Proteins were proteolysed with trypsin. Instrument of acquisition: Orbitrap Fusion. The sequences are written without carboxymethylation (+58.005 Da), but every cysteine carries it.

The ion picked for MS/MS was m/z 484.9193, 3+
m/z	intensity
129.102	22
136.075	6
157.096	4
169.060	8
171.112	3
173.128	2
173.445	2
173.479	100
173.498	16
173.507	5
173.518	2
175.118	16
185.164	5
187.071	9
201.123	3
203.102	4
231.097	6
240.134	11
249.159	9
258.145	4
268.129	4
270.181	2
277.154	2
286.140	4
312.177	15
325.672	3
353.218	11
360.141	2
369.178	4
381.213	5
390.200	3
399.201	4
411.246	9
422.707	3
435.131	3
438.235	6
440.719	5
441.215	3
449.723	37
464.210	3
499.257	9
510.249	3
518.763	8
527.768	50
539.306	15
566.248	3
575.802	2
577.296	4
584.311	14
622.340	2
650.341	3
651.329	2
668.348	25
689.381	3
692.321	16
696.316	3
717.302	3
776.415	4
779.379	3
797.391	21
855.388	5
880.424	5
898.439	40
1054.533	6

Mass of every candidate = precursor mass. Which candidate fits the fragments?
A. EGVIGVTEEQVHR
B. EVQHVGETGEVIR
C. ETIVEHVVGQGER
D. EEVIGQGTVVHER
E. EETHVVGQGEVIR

Chosen: A (EGVIGVTEEQVHR). Count of matched b and y ions: 15 for A, 5 for B, 2 for C, 2 for D and 4 for E.

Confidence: 99%
Fragment matches: 129.102 int(GV-CO); 157.096 int(GV); 169.060 b2-H2O; 171.112 int(IG); 173.128 int(VT-CO); 175.118 y1; 187.071 b2; 201.123 int(VT); 203.102 int(TE-CO); 231.097 int(TE); 258.145 a3; 268.129 b3-H2O; 270.181 int(GVI); 286.140 b3; 312.177 y2; 325.672 y5-H2O 2+; 360.141 int(TEE); 381.213 b4-H2O; 399.201 y6 2+; 411.246 y3; 438.235 b5-H2O; 440.719 y7-H2O 2+; 441.215 y7-NH3 2+; 449.723 y7 2+; 499.257 y8 2+; 518.763 y9-H2O 2+; 527.768 y9 2+; 539.306 y4; 575.802 y10-NH3 2+; 584.311 y10 2+; 650.341 y5-H2O; 668.348 y5; 779.379 y6-H2O; 797.391 y6; 880.424 y7-H2O; 898.439 y7; 1054.533 y9